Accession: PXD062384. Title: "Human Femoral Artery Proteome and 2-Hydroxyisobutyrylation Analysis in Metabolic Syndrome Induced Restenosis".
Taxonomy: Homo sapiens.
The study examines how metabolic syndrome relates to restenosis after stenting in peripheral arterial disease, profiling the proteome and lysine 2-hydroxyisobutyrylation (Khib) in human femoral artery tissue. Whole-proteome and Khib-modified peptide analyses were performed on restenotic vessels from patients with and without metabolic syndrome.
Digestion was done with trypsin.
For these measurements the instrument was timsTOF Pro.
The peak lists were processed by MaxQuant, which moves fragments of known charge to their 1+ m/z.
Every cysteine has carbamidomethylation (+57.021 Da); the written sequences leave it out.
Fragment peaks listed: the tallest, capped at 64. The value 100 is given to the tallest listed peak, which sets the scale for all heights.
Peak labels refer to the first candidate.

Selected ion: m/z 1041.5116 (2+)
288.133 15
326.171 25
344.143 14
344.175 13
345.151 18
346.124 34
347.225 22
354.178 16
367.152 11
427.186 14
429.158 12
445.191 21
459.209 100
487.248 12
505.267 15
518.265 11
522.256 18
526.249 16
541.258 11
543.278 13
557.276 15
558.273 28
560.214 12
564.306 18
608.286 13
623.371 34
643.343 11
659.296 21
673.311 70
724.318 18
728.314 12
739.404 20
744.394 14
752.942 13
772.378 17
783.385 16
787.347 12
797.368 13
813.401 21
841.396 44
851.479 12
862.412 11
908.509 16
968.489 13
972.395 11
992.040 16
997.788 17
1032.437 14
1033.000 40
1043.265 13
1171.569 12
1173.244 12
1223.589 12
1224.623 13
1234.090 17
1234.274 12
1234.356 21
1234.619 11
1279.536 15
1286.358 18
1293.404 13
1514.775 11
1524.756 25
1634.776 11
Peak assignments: 459.209 (b4), 673.311 (b6), 841.396 (b8-H2O), 1033.000 (precursor-NH3++), 346.124 (TED internal), 623.371 (y5), 558.273 (b5), 326.171 (b3-H2O), 1524.756 (y14), 347.225 (y3), 445.191 (TEDV internal), 772.378 (b7), 908.509 (y8), 505.267 (LDYL internal), 344.143 (EDV internal), 344.175 (b3), 851.479 (y7)
Call: LTEDVDVSDEAGLDYLLSK, near certain
Formula: C90H144N20O36 | Calculated monoisotopic mass: 2081.0052 Da | Precursor mass error: +1.6 ppm | Intensity explained: 44% | Cleavages seen: 9 of 18 | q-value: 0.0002 | Protein's organism: Homo sapiens | Precursor neutral mass: 2081.009 Da | Stretches of unproven order: L1-E3, S8-A11, L13-D14, Y15-L16, L17-K19